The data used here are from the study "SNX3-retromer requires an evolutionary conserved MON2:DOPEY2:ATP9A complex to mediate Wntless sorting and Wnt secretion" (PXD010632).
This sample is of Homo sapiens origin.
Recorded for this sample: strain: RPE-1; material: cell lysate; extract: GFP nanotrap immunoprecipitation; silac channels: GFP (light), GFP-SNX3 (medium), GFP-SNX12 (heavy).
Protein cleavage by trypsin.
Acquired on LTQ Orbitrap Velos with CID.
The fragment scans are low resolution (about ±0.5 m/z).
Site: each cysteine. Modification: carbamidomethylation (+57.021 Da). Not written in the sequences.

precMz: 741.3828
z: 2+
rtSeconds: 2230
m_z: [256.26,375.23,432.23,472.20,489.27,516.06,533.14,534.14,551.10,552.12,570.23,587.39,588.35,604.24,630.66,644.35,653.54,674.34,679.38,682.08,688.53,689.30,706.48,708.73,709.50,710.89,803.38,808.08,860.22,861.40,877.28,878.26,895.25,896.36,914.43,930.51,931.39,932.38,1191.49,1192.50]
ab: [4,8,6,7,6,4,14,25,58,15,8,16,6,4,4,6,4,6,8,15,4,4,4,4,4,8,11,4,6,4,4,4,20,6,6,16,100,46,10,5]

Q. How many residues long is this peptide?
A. 14 amino acid residues.

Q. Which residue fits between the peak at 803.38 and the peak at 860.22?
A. The observed gap, 56.84, agrees with the residue mass of glycine (G), 57.02.

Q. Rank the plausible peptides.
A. K[Label:2H(4)]VQQVSEGAPYNGT - very strong

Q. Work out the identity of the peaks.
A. 551.10 (y5), 679.38 (y7), 895.25 (y9), 587.39 (b5), 674.34 (b6), 803.38 (b7), 860.22 (b8), 931.39 (b9), 1191.49 (b11), 682.08 (b13++), 533.14 (y5-H2O), 534.14 (y5-NH3), 604.24 (y6-H2O), 877.28 (y9-H2O), 878.26 (y9-NH3), 570.23 (b5-NH3), 914.43 (b9-NH3), 552.12 (y5 M+1), 588.35 (b5 M+1), 896.36 (y9 M+1), 932.38 (b9 M+1), 1192.50 (b11 M+1)

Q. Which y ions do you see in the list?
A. y5, y7 and y9.